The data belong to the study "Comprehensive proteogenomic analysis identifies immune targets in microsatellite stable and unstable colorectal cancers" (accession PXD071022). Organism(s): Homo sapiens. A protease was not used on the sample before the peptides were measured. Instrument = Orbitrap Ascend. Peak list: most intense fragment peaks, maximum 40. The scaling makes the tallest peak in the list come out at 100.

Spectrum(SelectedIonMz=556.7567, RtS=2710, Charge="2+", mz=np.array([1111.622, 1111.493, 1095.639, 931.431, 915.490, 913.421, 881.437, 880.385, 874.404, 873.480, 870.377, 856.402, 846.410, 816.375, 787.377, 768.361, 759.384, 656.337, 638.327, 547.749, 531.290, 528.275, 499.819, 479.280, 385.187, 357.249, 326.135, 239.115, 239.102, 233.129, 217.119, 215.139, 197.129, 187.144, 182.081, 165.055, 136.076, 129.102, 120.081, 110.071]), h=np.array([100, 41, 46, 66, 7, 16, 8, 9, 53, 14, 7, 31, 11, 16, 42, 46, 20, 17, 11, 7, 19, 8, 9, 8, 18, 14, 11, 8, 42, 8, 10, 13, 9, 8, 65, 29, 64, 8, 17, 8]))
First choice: ELREQMSGY
Certainty: 0.99
Precursor mass error: +1.8 ppm; Share of listed intensity explained: 53%; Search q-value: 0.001; Observed mass: 1111.499 Da
Fragment ions: y1 (182.081) | y2 (239.102) | y3 (326.135) | y7 (870.377) | b4 (528.275) | b5 (656.337) | b6 (787.377) | b7 (874.404) | b8 (931.431) | b5-18 (638.327) | b6-18^2 (385.187) | b7-18 (856.402) | b8-18 (913.421) | a2 (215.139) | a6 (759.384) | a7 (846.410) | prec-18^2 (547.749) | imm. Y (136.076)